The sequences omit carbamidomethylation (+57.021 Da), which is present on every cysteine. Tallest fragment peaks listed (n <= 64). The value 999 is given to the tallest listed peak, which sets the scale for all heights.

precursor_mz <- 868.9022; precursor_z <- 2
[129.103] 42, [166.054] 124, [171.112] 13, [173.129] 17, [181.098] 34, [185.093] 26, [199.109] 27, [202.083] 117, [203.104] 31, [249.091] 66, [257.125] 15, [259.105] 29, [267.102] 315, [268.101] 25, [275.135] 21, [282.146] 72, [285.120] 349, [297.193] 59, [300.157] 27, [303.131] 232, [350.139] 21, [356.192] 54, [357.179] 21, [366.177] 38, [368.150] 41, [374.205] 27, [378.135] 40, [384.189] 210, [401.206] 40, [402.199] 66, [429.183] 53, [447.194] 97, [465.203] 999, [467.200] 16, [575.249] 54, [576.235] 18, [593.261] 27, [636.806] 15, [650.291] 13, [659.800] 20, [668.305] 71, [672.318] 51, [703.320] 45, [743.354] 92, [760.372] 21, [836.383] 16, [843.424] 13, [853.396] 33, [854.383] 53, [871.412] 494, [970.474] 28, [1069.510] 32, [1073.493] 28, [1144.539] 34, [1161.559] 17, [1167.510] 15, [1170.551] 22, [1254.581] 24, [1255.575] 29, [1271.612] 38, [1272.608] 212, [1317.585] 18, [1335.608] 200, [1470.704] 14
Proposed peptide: SNTVPAKSCQAQPTTM[Oxidation]
P(correct): 99%
Modified residues: oxidation on M16; Molecular formula: C69H117N21O27S2; Mass error: +1.7 ppm; Intensity explained: 74%; Bond coverage: 9 of 15; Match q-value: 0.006; Species: Bos taurus
Matched peaks: y1 at 166.054, y2 at 267.102, y3 at 368.150, y4 at 465.203, y5 at 593.261, y10 at 1167.510, y12 at 1335.608, y12(2+) at 668.305, b2 at 202.083, b3 at 303.131, b4 at 402.199, b11 at 1144.539, b12 at 1272.608, b12(2+) at 636.806, b14 at 1470.704, y2-CH4SO at 203.104, y2-H2O at 249.091, y3-H2O at 350.139, y4-CH4SO at 401.206, y4-H2O at 447.194, y5-H2O at 575.249, y5-NH3 at 576.235, y12-CH4SO at 1271.612, y12-H2O at 1317.585, y12-NH3(2+) at 659.800, b3-H2O at 285.120, b4-H2O at 384.189, b12-NH3 at 1255.575, a3 at 275.135, a4 at 374.205, internal PT-CO at 171.112, internal PT-H2O at 181.098, internal PT at 199.109, internal PTT-H2O at 282.146, internal PAK at 297.193, internal PTT at 300.157, internal PAKSCQ at 672.318

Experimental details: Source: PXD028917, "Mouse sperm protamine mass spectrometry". The sample was prepared from Mus musculus. Sample details: material: sperm; extract: acid-extracted protein, gel band of protamine 1 and 2. Enzyme: chymotrypsin. The instrument used was Q Exactive.